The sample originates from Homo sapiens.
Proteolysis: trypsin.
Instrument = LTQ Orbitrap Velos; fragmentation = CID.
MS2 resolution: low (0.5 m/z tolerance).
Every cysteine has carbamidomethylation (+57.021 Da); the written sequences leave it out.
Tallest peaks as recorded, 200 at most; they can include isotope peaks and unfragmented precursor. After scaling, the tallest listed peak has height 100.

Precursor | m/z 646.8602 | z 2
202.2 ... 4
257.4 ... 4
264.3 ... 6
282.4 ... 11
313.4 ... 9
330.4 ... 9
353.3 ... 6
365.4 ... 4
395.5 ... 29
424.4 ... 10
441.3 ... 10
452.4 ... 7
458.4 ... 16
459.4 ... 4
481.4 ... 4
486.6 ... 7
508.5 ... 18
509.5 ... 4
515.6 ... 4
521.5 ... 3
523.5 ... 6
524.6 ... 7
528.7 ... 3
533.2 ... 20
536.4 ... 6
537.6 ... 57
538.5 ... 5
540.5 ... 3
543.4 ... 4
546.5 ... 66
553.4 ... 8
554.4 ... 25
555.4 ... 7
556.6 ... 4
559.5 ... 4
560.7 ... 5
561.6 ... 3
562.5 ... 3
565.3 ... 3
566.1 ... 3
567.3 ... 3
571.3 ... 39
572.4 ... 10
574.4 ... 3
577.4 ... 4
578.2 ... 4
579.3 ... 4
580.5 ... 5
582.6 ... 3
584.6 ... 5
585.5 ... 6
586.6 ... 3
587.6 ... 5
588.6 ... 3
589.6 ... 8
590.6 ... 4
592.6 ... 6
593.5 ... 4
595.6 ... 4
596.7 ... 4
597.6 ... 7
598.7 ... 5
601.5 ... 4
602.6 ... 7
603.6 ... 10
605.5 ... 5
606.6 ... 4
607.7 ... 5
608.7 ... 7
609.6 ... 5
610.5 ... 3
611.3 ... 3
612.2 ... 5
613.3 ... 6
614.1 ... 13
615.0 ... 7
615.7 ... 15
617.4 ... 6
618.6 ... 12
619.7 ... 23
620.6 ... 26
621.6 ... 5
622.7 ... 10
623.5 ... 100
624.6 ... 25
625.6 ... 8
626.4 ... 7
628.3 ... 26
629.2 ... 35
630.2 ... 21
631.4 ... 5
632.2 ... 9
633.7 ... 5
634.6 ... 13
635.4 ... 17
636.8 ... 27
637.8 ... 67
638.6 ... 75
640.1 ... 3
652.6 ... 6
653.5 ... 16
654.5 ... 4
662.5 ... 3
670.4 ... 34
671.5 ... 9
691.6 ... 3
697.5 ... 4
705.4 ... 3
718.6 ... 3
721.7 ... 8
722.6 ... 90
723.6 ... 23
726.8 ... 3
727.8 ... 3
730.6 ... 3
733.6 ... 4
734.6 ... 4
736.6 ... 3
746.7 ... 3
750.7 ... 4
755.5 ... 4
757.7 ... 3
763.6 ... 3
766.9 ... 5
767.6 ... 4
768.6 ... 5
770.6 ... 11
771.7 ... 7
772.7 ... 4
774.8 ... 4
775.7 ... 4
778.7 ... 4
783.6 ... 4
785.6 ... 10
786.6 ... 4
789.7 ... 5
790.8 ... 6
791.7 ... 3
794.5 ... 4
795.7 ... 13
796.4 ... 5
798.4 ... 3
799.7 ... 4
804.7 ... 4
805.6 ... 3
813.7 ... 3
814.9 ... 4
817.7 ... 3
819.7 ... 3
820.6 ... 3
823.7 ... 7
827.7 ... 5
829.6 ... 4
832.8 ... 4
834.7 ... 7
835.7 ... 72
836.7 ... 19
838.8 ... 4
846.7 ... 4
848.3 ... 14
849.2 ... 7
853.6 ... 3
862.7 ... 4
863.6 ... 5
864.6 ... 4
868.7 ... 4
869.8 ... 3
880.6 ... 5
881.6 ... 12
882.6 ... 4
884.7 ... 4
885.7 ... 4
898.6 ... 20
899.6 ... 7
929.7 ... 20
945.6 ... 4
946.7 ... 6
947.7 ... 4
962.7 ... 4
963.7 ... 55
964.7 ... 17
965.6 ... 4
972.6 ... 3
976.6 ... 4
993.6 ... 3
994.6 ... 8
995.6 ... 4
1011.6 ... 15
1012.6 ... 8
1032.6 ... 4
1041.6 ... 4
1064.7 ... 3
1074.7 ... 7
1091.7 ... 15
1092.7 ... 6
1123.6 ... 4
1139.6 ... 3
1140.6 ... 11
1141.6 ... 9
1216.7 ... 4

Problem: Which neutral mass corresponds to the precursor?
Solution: It comes to 1291.706 Da, via (m/z − 1.00728) × 2.

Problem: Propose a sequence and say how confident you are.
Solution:
* SNQQLVDIIEK[Label:13C(6)] (secure)

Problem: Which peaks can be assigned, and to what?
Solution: 623.5 [y5] | 722.6 [y6] | 835.7 [y7] | 637.8 [parent-H2O(2+)] | 546.5 [y9(2+)] | 537.6 [y9-H2O(2+)] | 963.7 [y8] | 571.3 [b5] | 670.4 [b6] | 395.5 [y3] | 554.4 [b5-NH3] | 624.6 [y5+i] | 723.6 [y6+i] | 898.6 [b8] | 836.7 [y7+i] | 508.5 [y4] | 964.7 [y8+i] | 458.4 [b4] | 653.5 [b6-NH3] | 1091.7 [y9] | 1011.6 [b9] | 881.6 [b8-NH3] | 282.4 [y2] | 1140.6 [b10] | 441.3 [b4-NH3] | 785.6 [b7] | 603.6 [y10(2+)] | 572.4 [b5+i] | 1141.6 [b10+i] | 671.5 [b6+i] | 1012.6 [b9+i] | 553.4 [b5-H2O] | 994.6 [b9-NH3] | 555.4 [b5-NH3+i] | 899.6 [b8+i] | 264.3 [y2-H2O] | 1092.7 [y9+i] | 786.6 [b7+i] | 654.5 [b6-NH3+i] | 882.6 [b8-NH3+i] | 459.4 [b4+i] | 202.2 [b2] | 509.5 [y4+i] | 995.6 [b9-NH3+i] | 993.6 [b9-H2O] | 817.7 [y7-H2O]

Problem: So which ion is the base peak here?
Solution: m/z 623.5 corresponds to y5, i.e. the last 5 residues (DIIEK), charge 1+.

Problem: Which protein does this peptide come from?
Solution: Proteasome activator complex subunit 3 (PSME3, P61289), residues 111 to 121.

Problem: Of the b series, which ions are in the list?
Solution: b2, b4, b5, b6, b7, b8, b9 and b10.

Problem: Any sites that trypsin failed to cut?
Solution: None.